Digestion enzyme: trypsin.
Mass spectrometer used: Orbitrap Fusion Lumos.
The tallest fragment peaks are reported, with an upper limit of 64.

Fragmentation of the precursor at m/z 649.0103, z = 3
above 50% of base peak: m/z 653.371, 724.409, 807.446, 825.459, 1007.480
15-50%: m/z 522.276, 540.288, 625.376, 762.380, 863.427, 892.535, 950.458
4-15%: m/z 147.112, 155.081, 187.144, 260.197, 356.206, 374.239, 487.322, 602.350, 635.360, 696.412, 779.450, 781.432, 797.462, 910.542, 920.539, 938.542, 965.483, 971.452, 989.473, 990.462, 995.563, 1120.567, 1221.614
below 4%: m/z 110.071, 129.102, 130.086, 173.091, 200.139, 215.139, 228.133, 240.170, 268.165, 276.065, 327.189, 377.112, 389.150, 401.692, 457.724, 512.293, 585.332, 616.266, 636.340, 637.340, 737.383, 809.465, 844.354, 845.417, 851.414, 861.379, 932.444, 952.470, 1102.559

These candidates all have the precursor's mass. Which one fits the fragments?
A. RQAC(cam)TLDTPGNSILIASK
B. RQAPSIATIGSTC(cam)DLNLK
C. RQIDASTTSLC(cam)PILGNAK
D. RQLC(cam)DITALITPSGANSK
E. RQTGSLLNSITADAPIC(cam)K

Selected: B, RQAPSIATIGSTC(cam)DLNLK. How many b and y ions match? 2 for A, 19 for B, 1 for C, 1 for D and 1 for E.

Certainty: 99%
Assigned peaks:
129.10 → y1-H2O
130.09 → y1-NH3
147.11 → y1
155.08 → internal AT-H2O
173.09 → internal AT
187.14 → internal TI-CO
200.14 → internal LN-CO
215.14 → internal TI
228.13 → internal LN
260.20 → y2
276.07 → internal C(cam)D
327.19 → b6++
356.21 → b3
374.24 → y3
377.11 → internal TC(cam)D
389.15 → internal C(cam)DL
487.32 → y4
512.29 → a5
522.28 → b5-H2O
540.29 → b5
602.35 → y5
625.38 → a6
635.36 → b6-H2O
636.34 → b6-NH3
653.37 → b6
696.41 → a7
724.41 → b7
762.38 → y6
797.46 → a8
807.45 → b8-H2O
825.46 → b8
845.42 → y7-H2O
863.43 → y7
910.54 → a9
932.44 → y8-H2O
938.54 → b9
950.46 → y8
989.47 → y9-H2O
990.46 → y9-NH3
995.56 → b10
1007.48 → y9
1102.56 → y10-H2O
1120.57 → y10
1221.61 → y11